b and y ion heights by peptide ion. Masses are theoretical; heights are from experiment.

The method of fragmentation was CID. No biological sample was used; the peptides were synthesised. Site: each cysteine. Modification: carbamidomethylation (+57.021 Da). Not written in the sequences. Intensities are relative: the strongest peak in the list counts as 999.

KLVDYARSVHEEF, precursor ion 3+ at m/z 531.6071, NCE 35
166.086; 111 y1,
242.186; 19 b2,
295.129; 37 y2,
424.171; 130 y3,
456.282; 203 b4,
467.261; 259 b8(2+),
516.795; 148 b9(2+),
561.230; 92 y4,
569.270; 425 y9(2+),
585.325; 685 b10(2+),
626.783; 167 y10(2+),
649.846; 795 b11(2+),
676.318; 999 y11(2+),
714.367; 592 b12(2+),
732.859; 906 y12(2+),
747.331; 19 y6,
933.515; 19 b8

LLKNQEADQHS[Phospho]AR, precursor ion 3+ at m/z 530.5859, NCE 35
175.119; 40 y1,
227.175; 140 b2,
246.156; 180 y2,
275.610; 60 y4(2+),
299.190; 20 b5(2+),
339.640; 100 y5(2+),
355.270; 40 b3,
363.711; 20 b6(2+),
397.153; 140 y6(2+),
399.229; 50 b7(2+),
413.154; 110 y3,
432.672; 300 y7(2+),
456.743; 90 b8(2+),
469.313; 100 b4,
497.193; 70 y8(2+),
520.772; 470 b9(2+),
550.213; 60 y4,
561.222; 60 y9(2+),
589.302; 90 b10(2+),
597.372; 40 b5,
618.244; 539 y10(2+),
678.272; 60 y5,
682.291; 999 y11(2+),
708.319; 40 b12(2+),
726.414; 110 b6,
738.833; 140 y12(2+),
793.299; 90 y6,
797.452; 70 b7,
864.336; 30 y7,
912.479; 230 b8,
1040.537; 20 b9

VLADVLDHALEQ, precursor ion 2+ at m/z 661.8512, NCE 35
213.160; 20 b2,
276.119; 210 y2,
389.203; 20 y3,
399.224; 20 b4,
460.240; 30 y4,
498.292; 50 b5,
524.295; 50 b10(2+),
555.775; 50 y10(2+),
588.817; 230 b11(2+),
597.299; 60 y5,
611.376; 70 b6,
612.317; 40 y11(2+),
712.326; 50 y6,
726.403; 20 b7,
825.410; 80 y7,
863.462; 40 b8,
924.479; 20 y8,
934.499; 70 b9,
1039.505; 40 y9,
1047.583; 999 b10,
1110.543; 80 y10,
1176.626; 609 b11

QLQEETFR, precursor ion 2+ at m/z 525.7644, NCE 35
242.150; 125 b2,
322.187; 500 y2,
405.193; 375 y6(2+),
423.235; 874 y3,
461.735; 874 y7(2+),
552.278; 749 y4,
681.320; 999 y5,
809.379; 500 y6,
922.463; 874 y7

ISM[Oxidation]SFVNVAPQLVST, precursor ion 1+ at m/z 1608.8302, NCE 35
547.309; 10 y5,
644.361; 250 y6,
715.398; 280 y7,
795.371; 30 b7,
814.467; 30 y8,
894.439; 180 b8,
928.510; 130 y9,
965.476; 549 b9,
1027.578; 30 y10,
1174.647; 20 y11,
1190.587; 70 b11,
1261.679; 20 y12,
1303.672; 280 b12,
1402.740; 999 b13,
1408.714; 50 y13,
1489.772; 270 b14

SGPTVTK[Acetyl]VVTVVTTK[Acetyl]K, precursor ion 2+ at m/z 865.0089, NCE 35
317.218; 50 y2,
343.161; 10 b4,
406.729; 60 b8(2+),
418.266; 100 y3,
442.230; 80 b5,
506.787; 40 b10(2+),
519.314; 400 y4,
543.277; 40 b6,
605.856; 20 b12(2+),
618.382; 509 y5,
644.398; 10 y11(2+),
706.903; 10 b14(2+),
713.383; 120 b7,
717.451; 210 y6,
744.456; 20 y13(2+),
791.956; 50 b15(2+),
792.982; 310 y14(2+),
812.451; 270 b8,
818.498; 490 y7,
821.493; 50 y15(2+),
911.520; 230 b9,
917.567; 559 y8,
1012.567; 100 b10,
1016.635; 490 y9,
1111.636; 150 b11,
1186.741; 260 y10,
1210.704; 230 b12,
1287.788; 999 y11,
1311.752; 70 b13,
1386.857; 90 y12,
1412.800; 20 b14,
1487.904; 20 y13,
1582.905; 30 b15

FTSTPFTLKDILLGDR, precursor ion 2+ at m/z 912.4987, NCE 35
347.167; 60 y3,
437.203; 20 b4,
460.251; 90 y4,
521.816; 20 y9(2+),
534.256; 20 b5,
572.340; 40 y10(2+),
573.336; 120 y5,
626.335; 10 b11(2+),
645.874; 50 y11(2+),
681.324; 20 b6,
682.877; 20 b12(2+),
686.420; 390 y6,
694.401; 999 y12(2+),
739.419; 30 b13(2+),
744.925; 230 y13(2+),
782.372; 40 b7,
788.441; 430 y14(2+),
801.446; 380 y7,
825.443; 20 b15(2+),
838.965; 150 y15(2+),
895.456; 380 b8,
929.541; 340 y8,
1023.551; 30 b9,
1042.625; 250 y9,
1138.578; 200 b10,
1143.673; 240 y10,
1251.662; 70 b11,
1290.742; 100 y11,
1364.746; 60 b12,
1387.794; 749 y12,
1477.830; 40 b13,
1488.842; 20 y13,
1575.874; 50 y14,
1649.879; 120 b15

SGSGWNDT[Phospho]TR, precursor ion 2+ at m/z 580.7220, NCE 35
175.119; 20 y1,
232.093; 30 b3,
276.167; 110 y2,
289.114; 20 b4,
436.669; 30 y6(2+),
457.181; 110 y3,
465.179; 40 y7(2+),
475.194; 90 b5,
508.695; 200 y8(2+),
537.206; 40 y9(2+),
572.208; 999 y4,
589.237; 20 b6,
686.250; 270 y5,
704.263; 40 b7,
872.330; 80 y6,
885.277; 10 b8,
929.351; 100 y7,
1016.383; 10 y8

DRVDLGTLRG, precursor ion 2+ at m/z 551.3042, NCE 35
272.135; 30 b2,
371.204; 70 b3,
486.231; 300 b4,
493.791; 999 y9(2+),
503.294; 70 y5,
513.788; 90 b9(2+),
599.315; 30 b5,
616.378; 370 y6,
656.336; 20 b6,
731.405; 60 y7,
757.384; 30 b7,
830.473; 70 y8,
870.468; 30 b8

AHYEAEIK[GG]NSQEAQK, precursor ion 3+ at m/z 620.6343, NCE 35
209.103; 280 b2,
275.171; 50 y2,
302.158; 20 y5(2+),
346.208; 120 y3,
372.167; 130 b3,
475.251; 180 y4,
501.209; 110 b4,
523.765; 420 y8(2+),
528.759; 260 b8(2+),
572.246; 170 b5,
580.307; 370 y9(2+),
585.781; 120 b9(2+),
603.310; 420 y5,
644.828; 50 y10(2+),
680.347; 170 y11(2+),
690.342; 380 y6,
693.326; 30 b11(2+),
701.289; 519 b6,
744.868; 220 y12(2+),
757.847; 60 b12(2+),
793.366; 100 b13(2+),
804.385; 759 y7,
814.373; 719 b7,
826.400; 999 y13(2+),
857.395; 350 b14(2+),
1046.522; 100 y8,
1056.511; 30 b8,
1159.607; 10 y9,
1170.554; 10 b9

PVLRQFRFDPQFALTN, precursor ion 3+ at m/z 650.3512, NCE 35
234.108; 60 y2,
347.193; 20 y3,
371.224; 20 b6(2+),
418.230; 10 y4,
565.298; 20 y5,
580.322; 140 b9(2+),
594.372; 20 b5,
628.849; 50 b10(2+),
692.878; 90 b11(2+),
693.357; 30 y6,
766.412; 180 b12(2+),
790.409; 30 y7,
801.931; 569 b13(2+),
858.473; 999 b14(2+),
908.996; 879 b15(2+)